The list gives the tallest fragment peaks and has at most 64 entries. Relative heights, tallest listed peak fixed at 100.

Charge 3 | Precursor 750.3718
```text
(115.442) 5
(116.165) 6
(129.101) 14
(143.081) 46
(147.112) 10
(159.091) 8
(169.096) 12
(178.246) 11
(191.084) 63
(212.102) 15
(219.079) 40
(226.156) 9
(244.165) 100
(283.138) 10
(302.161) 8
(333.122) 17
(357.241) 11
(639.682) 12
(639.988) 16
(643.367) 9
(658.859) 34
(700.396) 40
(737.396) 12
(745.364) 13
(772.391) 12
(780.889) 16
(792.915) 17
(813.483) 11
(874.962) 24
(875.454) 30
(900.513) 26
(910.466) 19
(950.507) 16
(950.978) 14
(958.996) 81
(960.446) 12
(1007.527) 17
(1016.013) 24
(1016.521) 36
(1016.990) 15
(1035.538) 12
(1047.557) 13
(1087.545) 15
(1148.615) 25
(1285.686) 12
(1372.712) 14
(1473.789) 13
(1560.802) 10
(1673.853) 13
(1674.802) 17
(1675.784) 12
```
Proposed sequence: SMNPAFQTSHTFSIGSQALPK
Chance of being right: 99%
Modified residues: none; Chemical formula: C99H153N27O31S; Monoisotopic mass: 2248.0947 Da; Matched intensity: 60%; Bonds covered: 14 of 20; Order taken from the database: S1-M2, F6-Q7, T11-F12, S16-L19
Peak annotations:
```text
(115.442) 5 <none>
(116.165) 6 <none>
(129.101) 14 <y1-H2O>
(143.081) 46 <none>
(147.112) 10 <y1>
(159.091) 8 <none>
(169.096) 12 <internal-PA>
(178.246) 11 <none>
(191.084) 63 <a2>
(212.102) 15 <internal-NP>
(219.079) 40 <b2>
(226.156) 9 <y2-H2O>
(244.165) 100 <y2>
(283.138) 10 <internal-NPA>
(302.161) 8 <none>
(333.122) 17 <b3>
(357.241) 11 <none>
(639.682) 12 <none>
(639.988) 16 <none>
(643.367) 9 <y6>
(658.859) 34 <none>
(700.396) 40 <y7>
(737.396) 12 <y14^2>
(745.364) 13 <none>
(772.391) 12 <none>
(780.889) 16 <none>
(792.915) 17 <none>
(813.483) 11 <y8>
(874.962) 24 <y16^2>
(875.454) 30 <none>
(900.513) 26 <y9>
(910.466) 19 <y17^2>
(950.507) 16 <none>
(950.978) 14 <none>
(958.996) 81 <y18^2>
(960.446) 12 <none>
(1007.527) 17 <none>
(1016.013) 24 <y19^2>
(1016.521) 36 <y19^2 13C>
(1016.990) 15 <none>
(1035.538) 12 <none>
(1047.557) 13 <none>
(1087.545) 15 <none>
(1148.615) 25 <y11>
(1285.686) 12 <y12>
(1372.712) 14 <y13>
(1473.789) 13 <none>
(1560.802) 10 <none>
(1673.853) 13 <none>
(1674.802) 17 <none>
(1675.784) 12 <none>
```

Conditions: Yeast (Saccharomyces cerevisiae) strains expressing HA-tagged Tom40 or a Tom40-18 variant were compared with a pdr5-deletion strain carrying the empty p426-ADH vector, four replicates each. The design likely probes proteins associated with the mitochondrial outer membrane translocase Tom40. Sample details: organism: Saccharomyces cerevisiae. The protein sample was treated with trypsin for digestion. Fragmentation was carried out by HCD.